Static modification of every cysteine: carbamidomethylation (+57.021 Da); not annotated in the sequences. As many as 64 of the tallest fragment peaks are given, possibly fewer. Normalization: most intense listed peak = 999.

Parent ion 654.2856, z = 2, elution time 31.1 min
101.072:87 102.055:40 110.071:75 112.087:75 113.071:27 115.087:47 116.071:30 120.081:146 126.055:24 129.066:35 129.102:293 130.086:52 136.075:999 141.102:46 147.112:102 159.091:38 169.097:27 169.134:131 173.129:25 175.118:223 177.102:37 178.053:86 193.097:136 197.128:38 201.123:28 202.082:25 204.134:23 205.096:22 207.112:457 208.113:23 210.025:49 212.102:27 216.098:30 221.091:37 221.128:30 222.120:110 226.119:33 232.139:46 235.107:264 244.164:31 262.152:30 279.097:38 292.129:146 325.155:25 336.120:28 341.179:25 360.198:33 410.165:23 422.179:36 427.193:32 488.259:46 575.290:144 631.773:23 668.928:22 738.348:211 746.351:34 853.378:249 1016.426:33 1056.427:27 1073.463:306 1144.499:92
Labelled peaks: 175.118 (y1 +R); 232.139 (y2 +G); 360.198 (y3 +Q); 488.259 (y4 +Q); 575.290 (y5 +S); 738.348 (y6 +Y); 853.378 (y7 +D); 427.193 (y7^2+); 1073.463 (y9 +GY); 1144.499 (y10 +A); 235.107 (b2 +YA); 292.129 (b3 +G); 1056.427 (y9-NH3); 207.112 (a2); 129.066 (internal AG); 193.097 (internal GY-CO); 216.098 (internal SQ); 221.091 (internal GY); 279.097 (internal YD); 336.120 (internal GYD); 101.072 (immonium Q); 112.087 (immonium R-NH3); 136.075 (immonium Y); 208.113 (a2 isotope)
Shortlist:
* YAGYDYSQQGR: 99%
PTMs: none | Molecular formula: C57H78N16O20 | Precursor error: -0.9 ppm | Bond coverage: 10 of 10 | From protein: Protein YIPF5 (YIPF5, Q969M3) | Protein's organism: Homo sapiens | Neutral mass: 1306.557 Da

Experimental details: The material is from Homo sapiens. Sample details: material: colon tissue; method: LC-MS/MS, Q Exactive HF. Note that fragmentation was by HCD.